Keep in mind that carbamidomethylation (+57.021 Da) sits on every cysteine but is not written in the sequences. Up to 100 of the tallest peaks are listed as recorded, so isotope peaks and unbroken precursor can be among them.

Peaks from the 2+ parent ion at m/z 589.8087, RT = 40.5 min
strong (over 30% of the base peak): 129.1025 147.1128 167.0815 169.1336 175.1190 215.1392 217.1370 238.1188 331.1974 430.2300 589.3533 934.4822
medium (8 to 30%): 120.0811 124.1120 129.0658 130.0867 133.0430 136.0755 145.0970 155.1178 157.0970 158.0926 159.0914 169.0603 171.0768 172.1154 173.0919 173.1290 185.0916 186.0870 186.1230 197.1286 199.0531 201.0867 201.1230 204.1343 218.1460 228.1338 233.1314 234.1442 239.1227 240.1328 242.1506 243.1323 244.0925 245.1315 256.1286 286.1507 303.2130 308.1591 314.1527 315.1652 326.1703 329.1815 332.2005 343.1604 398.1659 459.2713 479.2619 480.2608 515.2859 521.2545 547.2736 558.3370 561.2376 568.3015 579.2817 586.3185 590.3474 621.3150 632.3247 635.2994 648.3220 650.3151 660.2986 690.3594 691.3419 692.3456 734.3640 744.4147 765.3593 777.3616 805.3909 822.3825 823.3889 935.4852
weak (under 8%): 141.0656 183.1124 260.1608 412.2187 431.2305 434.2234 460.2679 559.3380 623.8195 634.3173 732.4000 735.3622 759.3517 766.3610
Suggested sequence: LMSLVNSTEGK
Conf.: 99%
Modified residues: none; Theoretical neutral mass: 1177.6013 Da; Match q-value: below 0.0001; Observed mass: 1177.603 Da
Peaks accounted for: y1 (147.1128) | y2 (204.1343) | y4 (434.2234) | y5 (521.2545) | y6 (635.2994) | y7 (734.3640) | y9 (934.4822) | b2 (245.1315) | y1-18 (129.1025) | y1-17 (130.0867) | y2-18 (186.1230) | y3-18 (315.1652) | b3-18 (314.1527) | a2 (217.1370) | y7 iso1 (735.3622) | y9 iso1 (935.4852)

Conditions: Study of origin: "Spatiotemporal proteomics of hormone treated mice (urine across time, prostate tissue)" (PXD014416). Species: Mus musculus. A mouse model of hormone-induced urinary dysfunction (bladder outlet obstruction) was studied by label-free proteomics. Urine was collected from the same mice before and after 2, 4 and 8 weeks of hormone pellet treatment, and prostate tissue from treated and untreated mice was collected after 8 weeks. Recorded for this sample: material: prostate; treatment: untreated; time: 8 weeks. Digestion enzyme: trypsin. Precursors were fragmented using HCD; instrument: Q Exactive.